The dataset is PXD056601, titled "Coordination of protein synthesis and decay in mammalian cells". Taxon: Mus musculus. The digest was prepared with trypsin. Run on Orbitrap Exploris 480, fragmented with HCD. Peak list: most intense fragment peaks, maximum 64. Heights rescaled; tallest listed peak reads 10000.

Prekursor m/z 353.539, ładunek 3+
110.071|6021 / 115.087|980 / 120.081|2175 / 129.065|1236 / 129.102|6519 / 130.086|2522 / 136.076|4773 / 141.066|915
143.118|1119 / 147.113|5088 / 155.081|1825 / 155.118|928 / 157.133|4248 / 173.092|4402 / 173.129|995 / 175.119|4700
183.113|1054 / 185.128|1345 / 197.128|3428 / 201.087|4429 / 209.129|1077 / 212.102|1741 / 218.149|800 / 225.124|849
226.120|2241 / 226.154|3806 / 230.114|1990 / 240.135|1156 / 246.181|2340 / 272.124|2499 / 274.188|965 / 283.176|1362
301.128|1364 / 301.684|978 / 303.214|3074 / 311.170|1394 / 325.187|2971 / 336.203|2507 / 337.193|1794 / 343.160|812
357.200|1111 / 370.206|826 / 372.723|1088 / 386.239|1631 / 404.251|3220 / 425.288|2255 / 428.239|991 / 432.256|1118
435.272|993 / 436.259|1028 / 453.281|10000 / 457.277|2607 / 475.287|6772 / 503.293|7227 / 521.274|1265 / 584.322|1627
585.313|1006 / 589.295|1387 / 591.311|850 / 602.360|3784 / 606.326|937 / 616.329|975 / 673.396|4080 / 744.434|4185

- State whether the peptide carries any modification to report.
  No, none to report.

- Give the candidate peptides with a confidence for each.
  * KPQVMAGTVK | confident

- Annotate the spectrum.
    453.281 b4
  475.287 y5
  129.102 y1-H2O
  147.113 y1
  226.154 b2
  404.251 y4
  325.187 internal PQV
  457.277 y5-H2O
  130.086 y1-NH3
  336.203 b3-H2O
  246.181 y2
  425.288 a4
  230.114 internal AGT
  212.102 internal AGT-H2O
  386.239 y4-H2O
  584.322 b5
  589.295 y6-NH3
  209.129 b2-NH3
  436.259 b4-NH3
  435.272 b4-H2O
  606.326 y6

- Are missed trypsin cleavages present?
  Zero missed sites.